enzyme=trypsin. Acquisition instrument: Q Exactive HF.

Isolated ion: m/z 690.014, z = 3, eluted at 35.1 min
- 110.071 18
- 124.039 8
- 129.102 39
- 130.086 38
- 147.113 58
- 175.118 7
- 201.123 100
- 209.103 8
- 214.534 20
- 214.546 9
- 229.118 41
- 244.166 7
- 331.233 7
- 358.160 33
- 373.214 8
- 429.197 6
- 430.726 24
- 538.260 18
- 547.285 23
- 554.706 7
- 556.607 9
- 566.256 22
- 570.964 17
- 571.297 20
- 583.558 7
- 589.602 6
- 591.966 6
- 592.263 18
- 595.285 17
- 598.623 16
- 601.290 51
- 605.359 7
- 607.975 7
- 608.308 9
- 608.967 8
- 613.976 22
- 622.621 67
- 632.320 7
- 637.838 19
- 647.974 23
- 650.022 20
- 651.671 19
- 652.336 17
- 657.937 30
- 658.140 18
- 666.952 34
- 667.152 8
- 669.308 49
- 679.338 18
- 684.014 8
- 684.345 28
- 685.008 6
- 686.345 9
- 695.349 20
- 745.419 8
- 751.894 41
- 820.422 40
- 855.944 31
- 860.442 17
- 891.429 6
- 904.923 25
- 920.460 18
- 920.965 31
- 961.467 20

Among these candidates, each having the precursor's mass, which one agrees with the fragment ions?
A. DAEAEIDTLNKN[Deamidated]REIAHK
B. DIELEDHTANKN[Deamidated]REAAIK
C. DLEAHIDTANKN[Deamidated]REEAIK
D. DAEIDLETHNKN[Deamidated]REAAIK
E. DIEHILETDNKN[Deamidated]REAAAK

C, namely DLEAHIDTANKN[Deamidated]REEAIK.

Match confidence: near certain
Assigned peaks: 147.11 (y1); 331.23 (y3); 745.42 (y6); 373.21 (y6++); 860.44 (y7); 430.73 (y7++); 637.84 (y11++); 695.35 (y12++); 751.89 (y13++); 820.42 (y14++); 855.94 (y15++); 570.96 (y15+++); 920.46 (y16++); 613.98 (y16+++); 651.67 (y17+++); 229.12 (b2); 358.16 (b3); 429.20 (b4); 566.26 (b5); 679.34 (b6); 904.92 (b16++); 961.47 (b17++); 129.10 (y1-H2O); 130.09 (y1-NH3); 686.35 (y12-H2O++); 201.12 (a2); 538.26 (a5); 684.01 (p-H2O+++); 684.35 (p-NH3+++); 209.10 (internal AH); 110.07 (immonium H); 571.30 (y15+++ 13C); 920.97 (y16++ 13C)